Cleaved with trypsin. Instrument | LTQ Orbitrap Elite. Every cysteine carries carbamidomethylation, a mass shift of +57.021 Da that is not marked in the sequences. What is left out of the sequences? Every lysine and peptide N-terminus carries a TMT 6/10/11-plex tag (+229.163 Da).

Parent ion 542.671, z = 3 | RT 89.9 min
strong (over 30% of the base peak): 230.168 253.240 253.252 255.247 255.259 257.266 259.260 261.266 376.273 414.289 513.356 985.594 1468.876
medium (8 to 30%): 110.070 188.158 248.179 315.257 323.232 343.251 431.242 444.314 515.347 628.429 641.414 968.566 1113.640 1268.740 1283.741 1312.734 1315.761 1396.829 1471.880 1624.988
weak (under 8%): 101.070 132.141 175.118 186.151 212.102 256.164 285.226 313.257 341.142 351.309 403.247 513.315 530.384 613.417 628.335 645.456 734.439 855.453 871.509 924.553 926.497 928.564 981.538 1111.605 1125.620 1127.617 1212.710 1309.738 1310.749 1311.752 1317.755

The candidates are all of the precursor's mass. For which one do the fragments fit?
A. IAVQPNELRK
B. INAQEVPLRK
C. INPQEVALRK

The answer is A, IAVQPNELRK. The counts of b and y ions that match are 10 for A, 6 for B and 6 for C.

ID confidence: 99%
Assigned peaks: 101.070 [imm. Q], 230.168 [cleaved tag], 315.257 [a(1)], 323.232 [y(3)++], 341.142 [internal-PNE], 343.251 [b(1)], 376.273 [y(1)], 414.289 [b(2)], 513.356 [b(3)], 515.347 [y(2)-NH3], 613.417 [a(4)], 628.429 [y(3)-NH3], 641.414 [b(4)], 645.456 [y(3)], 871.509 [y(5)-NH3], 968.566 [y(6)-NH3], 985.594 [y(6)], 1113.640 [y(7)], 1212.710 [y(8)]